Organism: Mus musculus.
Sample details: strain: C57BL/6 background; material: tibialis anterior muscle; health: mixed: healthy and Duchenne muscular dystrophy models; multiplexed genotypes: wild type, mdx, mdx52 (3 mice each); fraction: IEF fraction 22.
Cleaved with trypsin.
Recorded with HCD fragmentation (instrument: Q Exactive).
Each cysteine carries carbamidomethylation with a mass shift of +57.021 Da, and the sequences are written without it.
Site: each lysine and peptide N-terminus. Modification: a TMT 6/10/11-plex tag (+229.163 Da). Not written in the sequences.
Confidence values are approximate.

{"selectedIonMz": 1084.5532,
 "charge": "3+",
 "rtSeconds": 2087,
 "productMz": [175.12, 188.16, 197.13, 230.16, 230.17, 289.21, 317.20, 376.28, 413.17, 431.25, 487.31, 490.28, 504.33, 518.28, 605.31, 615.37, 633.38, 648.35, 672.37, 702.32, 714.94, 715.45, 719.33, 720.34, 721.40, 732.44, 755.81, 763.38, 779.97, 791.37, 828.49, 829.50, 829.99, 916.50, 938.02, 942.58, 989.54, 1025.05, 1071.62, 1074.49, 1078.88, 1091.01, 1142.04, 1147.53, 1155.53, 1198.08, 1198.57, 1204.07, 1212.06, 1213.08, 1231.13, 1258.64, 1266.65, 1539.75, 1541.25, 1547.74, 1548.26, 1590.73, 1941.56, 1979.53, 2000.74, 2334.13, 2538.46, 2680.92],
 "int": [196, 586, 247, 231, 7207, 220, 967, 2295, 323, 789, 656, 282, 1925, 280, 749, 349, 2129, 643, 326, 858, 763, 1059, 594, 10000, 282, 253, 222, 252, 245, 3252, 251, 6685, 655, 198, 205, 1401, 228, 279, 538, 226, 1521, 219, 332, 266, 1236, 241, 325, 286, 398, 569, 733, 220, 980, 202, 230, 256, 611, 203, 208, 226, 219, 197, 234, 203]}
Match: SNSSDAPGEESSSETEKEIPVEQK - 99%
Elemental formula: C127[13C]12H226N31[15N]3O54
Theoretical neutral mass: 3250.6297 Da
Backbone bonds with an ion: 18 of 23
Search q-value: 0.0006
Species: Mus musculus
Precursor neutral mass: 3250.638 Da
Order not fixed by the main ion series: P7-E9, S13-E14, T15-E16
Annotation: y1 (376.28) | y2 (504.33) | y3 (633.38) | y4 (732.44) | y5 (829.50) | y6 (942.58) | y7 (1071.62) | y8++ (714.94) | y10++ (829.99) | y12++ (938.02) | y14++ (1025.05) | y18++ (1231.13) | y19++ (1266.65) | b1 (317.20) | b2 (431.25) | b3 (518.28) | b4 (605.31) | b5 (720.34) | b6 (791.37) | b9 (1074.49) | b17++ (1091.01) | b18++ (1155.53) | y2-NH3 (487.31) | y3-H2O (615.37) | b5-H2O (702.32) | a1 (289.21) | a3 (490.28) | a6 (763.38) | parent-NH3+++ (1078.88) | int PV (197.13) | int PGEE (413.17) | intact tag (230.17) | y8++ 13C (715.45)